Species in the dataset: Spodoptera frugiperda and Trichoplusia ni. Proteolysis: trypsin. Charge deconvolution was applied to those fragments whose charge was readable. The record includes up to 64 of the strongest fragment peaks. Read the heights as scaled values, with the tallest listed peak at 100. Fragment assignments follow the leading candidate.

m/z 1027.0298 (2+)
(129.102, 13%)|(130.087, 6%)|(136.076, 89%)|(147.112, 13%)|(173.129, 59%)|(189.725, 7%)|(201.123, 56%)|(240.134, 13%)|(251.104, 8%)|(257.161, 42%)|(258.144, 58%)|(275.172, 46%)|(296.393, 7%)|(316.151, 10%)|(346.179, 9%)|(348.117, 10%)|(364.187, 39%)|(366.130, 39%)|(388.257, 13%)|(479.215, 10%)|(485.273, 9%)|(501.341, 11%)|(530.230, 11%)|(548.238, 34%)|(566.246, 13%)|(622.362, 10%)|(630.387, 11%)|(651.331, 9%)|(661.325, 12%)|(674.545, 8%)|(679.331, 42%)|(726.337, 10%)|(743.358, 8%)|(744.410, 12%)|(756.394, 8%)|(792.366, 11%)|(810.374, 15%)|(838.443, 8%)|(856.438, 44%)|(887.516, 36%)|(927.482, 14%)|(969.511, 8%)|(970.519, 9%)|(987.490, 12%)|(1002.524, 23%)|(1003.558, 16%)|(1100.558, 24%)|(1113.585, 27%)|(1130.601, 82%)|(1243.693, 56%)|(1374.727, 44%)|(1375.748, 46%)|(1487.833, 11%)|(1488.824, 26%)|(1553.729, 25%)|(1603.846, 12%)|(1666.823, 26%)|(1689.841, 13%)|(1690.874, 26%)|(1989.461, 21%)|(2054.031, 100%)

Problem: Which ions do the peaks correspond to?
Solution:
- 147.112: y1 +K
- 275.172: y2 +Q
- 388.257: y3 +I
- 501.341: y4 +L
- 630.387: y5 +E
- 887.516: y7 +KE
- 1130.601: y9 +QD
- 1243.693: y10 +I
- 1374.727: y11 +M
- 1487.833: y12 +L
- 744.410: y12^2
- 201.123: b2 +SL
- 364.187: b3 +Y
- 566.246: b5 +SD
- 679.331: b6 +L
- 810.374: b7 +M
- 129.102: y1-H2O
- 130.087: y1-NH3
- 257.161: y2-H2O
- 258.144: y2-NH3
- 1113.585: y9-NH3
- 346.179: b3-H2O
- 548.238: b5-H2O
- 661.325: b6-H2O
- 792.366: b7-H2O
- 173.129: a2
- 651.331: a6
- 251.104: internal YS
- 316.151: internal SDL
- 348.117: internal YSD-H2O
- 366.130: internal YSD
- 479.215: internal LYSD
- 485.273: internal IQDK
- 136.076: Imm-Y

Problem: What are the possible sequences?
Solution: SLYSDLMIQDKEELIQK (high)